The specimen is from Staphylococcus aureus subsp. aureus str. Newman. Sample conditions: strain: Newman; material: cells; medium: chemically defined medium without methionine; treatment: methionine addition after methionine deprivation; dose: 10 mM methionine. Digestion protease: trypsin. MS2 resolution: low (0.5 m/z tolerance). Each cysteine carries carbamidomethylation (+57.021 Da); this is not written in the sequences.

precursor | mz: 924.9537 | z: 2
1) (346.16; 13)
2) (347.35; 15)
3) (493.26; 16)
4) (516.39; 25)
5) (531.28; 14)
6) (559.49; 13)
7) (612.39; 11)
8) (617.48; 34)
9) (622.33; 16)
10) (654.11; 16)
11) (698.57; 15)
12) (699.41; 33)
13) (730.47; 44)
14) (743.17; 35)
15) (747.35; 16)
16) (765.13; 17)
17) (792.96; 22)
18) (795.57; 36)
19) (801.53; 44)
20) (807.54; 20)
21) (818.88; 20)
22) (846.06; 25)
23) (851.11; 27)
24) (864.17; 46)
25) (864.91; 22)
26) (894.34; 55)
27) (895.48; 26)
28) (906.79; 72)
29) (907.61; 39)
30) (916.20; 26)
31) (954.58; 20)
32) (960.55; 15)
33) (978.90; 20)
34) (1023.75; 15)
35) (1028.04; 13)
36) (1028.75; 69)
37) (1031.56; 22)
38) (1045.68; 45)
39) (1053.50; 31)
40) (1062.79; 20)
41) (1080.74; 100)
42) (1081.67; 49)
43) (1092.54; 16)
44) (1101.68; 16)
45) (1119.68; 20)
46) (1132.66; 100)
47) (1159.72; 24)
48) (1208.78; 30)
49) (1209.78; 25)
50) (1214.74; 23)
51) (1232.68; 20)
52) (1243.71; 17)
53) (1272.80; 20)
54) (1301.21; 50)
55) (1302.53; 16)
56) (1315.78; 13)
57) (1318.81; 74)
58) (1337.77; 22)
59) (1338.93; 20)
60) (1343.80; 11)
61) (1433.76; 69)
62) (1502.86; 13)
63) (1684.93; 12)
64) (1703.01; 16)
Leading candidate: TGSGIDWSDEALTQQIK
Confidence: 0.99
Monoisotopic mass: 1847.8901 Da | Share of listed intensity explained: 31% | Bond coverage: 9 of 16 | Protein match: 4,4'-diapophytoene desaturase (4,4'-diaponeurosporene-forming) (crtN, O07855) | Taxon: Staphylococcus aureus | Measured neutral mass: 1847.893 Da | Order not shown by the fragments: T1-G2, S3-I5, D9-E10, Q14-K17
Annotated peaks:
m/z 1132.66: y10
m/z 1318.81: y11
m/z 1433.76: y12
m/z 1045.68: y9
m/z 730.47: y6
m/z 801.53: y7
m/z 617.48: y5
m/z 699.41: b7-18
m/z 916.20: parent-18(2+)
m/z 846.06: y15(2+)
m/z 516.39: y4
m/z 1232.68: b12
m/z 765.13: y13-18(2+)
m/z 531.28: b6
m/z 1684.93: b16-18